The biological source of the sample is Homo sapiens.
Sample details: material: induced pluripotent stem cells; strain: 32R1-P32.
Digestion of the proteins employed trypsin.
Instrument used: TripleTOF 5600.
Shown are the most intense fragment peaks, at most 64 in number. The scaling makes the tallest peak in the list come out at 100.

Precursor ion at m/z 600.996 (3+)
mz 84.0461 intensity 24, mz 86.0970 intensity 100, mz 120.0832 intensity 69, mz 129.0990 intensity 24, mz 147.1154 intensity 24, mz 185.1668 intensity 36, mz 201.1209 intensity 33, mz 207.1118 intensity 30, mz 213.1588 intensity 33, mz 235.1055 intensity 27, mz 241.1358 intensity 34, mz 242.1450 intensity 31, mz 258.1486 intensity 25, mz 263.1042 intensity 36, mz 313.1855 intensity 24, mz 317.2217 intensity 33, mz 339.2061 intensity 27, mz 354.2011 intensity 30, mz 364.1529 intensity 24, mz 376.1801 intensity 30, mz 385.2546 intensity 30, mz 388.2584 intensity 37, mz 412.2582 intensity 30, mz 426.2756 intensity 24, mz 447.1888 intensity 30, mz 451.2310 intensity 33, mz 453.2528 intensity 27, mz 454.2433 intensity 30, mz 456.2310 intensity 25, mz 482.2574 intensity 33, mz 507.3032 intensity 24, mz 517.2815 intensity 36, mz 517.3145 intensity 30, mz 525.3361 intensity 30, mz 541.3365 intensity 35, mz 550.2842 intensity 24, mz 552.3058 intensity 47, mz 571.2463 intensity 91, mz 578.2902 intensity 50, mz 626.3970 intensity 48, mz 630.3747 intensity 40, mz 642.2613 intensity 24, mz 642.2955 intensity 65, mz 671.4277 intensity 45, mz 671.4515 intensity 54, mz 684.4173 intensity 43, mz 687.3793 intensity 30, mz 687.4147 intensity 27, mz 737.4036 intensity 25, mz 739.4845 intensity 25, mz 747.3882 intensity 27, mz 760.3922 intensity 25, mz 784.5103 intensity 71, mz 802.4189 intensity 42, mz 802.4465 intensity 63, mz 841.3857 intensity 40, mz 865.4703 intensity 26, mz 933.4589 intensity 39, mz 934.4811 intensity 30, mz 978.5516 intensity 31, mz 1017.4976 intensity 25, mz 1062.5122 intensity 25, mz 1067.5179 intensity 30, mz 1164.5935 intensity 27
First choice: VLAQLLTEMDGIEQLK
ID confidence: 0.99
Modifications: none | Elemental formula: C79H137N19O26S | Monoisotopic mass: 1799.9703 Da | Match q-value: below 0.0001 | Protein match: ATPase family gene 2 protein homolog A (AFG2A, Q8NB90) | Taxon: Homo sapiens | Stretches of unproven order: V1-L2, A3-Q4, L6-T7, I12-E13, Q14-L15
Assigned peaks: 86.0970 = L/I immonium; 147.1154 = y_1; 185.1668 = a_2; 213.1588 = b_2; 313.1855 = internal-LAQ; 388.2584 = y_3; 412.2582 = b_4; 525.3361 = b_5; 630.3747 = y_5; 687.4147 = y_6; 739.4845 = b_7; 802.4189 = y_7; 933.4589 = y_8; 1062.5122 = y_9